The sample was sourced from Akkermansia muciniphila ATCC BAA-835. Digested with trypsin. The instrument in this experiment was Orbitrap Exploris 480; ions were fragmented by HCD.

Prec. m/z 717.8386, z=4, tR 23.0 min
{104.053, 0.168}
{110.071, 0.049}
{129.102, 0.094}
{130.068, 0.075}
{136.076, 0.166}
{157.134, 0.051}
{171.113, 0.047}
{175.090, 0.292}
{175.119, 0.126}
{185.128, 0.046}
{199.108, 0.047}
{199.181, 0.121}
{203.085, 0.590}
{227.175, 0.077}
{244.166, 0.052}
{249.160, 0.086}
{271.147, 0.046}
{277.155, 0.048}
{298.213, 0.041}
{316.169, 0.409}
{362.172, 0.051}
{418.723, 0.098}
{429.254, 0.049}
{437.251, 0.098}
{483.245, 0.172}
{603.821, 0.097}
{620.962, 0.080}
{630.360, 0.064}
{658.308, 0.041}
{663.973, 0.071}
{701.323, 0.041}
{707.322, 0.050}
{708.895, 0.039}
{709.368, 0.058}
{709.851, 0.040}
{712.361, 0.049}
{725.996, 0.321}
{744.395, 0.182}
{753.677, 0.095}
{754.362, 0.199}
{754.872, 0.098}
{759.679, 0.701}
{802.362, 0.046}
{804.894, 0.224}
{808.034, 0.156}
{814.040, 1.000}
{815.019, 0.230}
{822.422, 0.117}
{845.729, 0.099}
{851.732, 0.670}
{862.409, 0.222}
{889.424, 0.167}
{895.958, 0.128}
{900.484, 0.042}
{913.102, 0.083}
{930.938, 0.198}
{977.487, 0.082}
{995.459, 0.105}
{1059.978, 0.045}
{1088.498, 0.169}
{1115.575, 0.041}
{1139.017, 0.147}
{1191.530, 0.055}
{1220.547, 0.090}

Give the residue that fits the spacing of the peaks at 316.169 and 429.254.
The difference is 113.085, which corresponds to leucine or isoleucine (L/I), residue mass 113.084.

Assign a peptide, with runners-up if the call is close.
MAILYTGEEHDTPKMADEQRDYVR (prob. 99%)

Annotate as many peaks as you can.
y1 at 175.119 | y3 at 437.251 | y6^2 at 418.723 | y7^2 at 483.245 | y13^2 at 804.894 | y14^2 at 862.409 | y15^2 at 930.938 | y15^3 at 620.962 | y16^2 at 995.459 | y16^3 at 663.973 | y17^2 at 1059.978 | y18^2 at 1088.498 | y18^3 at 725.996 | y19^2 at 1139.017 | y19^3 at 759.679 | y20^2 at 1220.547 | y20^3 at 814.040 | y21^3 at 851.732 | y22^3 at 889.424 | y23^3 at 913.102 | b2 at 203.085 | b3 at 316.169 | b4 at 429.254 | a2 at 175.090 | internal-AI-CO at 157.134 | internal-TP-CO at 171.113 | internal-AI at 185.128 | internal-TP at 199.108 | internal-IL-CO at 199.181 | internal-IL at 227.175 | internal-LY-CO at 249.160 | internal-LY at 277.155 | internal-AIL at 298.213 | immonium M at 104.053 | immonium H at 110.071 | immonium Y at 136.076

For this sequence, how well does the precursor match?
Against the calculated m/z of 717.8377, the error is +1.2 ppm.

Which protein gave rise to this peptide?
Cytidyltransferase-related domain protein (Amuc_1591, B2ULM4), residues 249 to 272.

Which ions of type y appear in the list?
y1, y3, y6, y7, y13, y14, y15, y16, y17, y18, y19, y20, y21, y22 and y23.

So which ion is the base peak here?
m/z 814.040, ion y20^3, the last 20 residues (YTGEEHDTPKMADEQRDYVR), charge 3+.